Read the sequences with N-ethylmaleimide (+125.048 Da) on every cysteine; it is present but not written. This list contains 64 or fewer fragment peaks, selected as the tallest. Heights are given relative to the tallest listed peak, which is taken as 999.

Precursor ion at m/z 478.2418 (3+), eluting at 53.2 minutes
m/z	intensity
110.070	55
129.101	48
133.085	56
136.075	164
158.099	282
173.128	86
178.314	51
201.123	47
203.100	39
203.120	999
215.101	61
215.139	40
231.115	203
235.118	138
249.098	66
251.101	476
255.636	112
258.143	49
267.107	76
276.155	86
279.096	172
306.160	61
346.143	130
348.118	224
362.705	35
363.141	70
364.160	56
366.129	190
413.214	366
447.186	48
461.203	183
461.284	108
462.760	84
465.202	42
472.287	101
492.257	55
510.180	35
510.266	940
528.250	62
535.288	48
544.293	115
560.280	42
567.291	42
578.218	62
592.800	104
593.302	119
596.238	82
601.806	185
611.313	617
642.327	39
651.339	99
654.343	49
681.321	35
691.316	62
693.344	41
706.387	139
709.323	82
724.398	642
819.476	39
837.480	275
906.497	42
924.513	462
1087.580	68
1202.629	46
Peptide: MVDYSLLTPHEK (99%)
Elemental formula: C64H101N15O20S; Calculated mass: 1431.7068 Da; Error: -2.3 ppm; Backbone bonds with an ion: 10 of 11; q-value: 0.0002; Neutral mass: 1431.704 Da
Annotation: 276.155 y2 +EK, 413.214 y3 +H, 510.266 y4 +P, 255.636 y4++, 611.313 y5 +T, 306.160 y5++, 724.398 y6 +L, 362.705 y6++, 837.480 y7 +L, 924.513 y8 +S, 462.760 y8++, 1087.580 y9 +Y, 544.293 y9++, 601.806 y10++ +D, 651.339 y11++ +V, 231.115 b2 +MV, 346.143 b3 +D, 596.238 b5 +YS, 709.323 b6 +L, 129.101 y1-H2O, 258.143 y2-H2O, 492.257 y4-H2O, 593.302 y5-H2O, 706.387 y6-H2O, 819.476 y7-H2O, 906.497 y8-H2O, 535.288 y9-H2O++, 592.800 y10-H2O++, 642.327 y11-H2O++, 691.316 b6-H2O, 203.120 a2, 173.128 int(SL-CO), 201.123 int(SL), 215.101 int(VD), 215.139 int(LT), 235.118 int(PH), 249.098 int(HE-H2O), 251.101 int(YS), 267.107 int(HE), 279.096 int(DY), 348.118 int(DYS-H2O), 364.160 int(PHE), 366.129 int(DYS), 110.070 immonium H, 136.075 immonium Y

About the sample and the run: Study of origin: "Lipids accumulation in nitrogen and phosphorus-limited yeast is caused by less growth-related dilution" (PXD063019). Species in the dataset: Yarrowia lipolytica and Rhodotorula toruloides. Proteolysis: trypsin. Precursor fragmentation: HCD.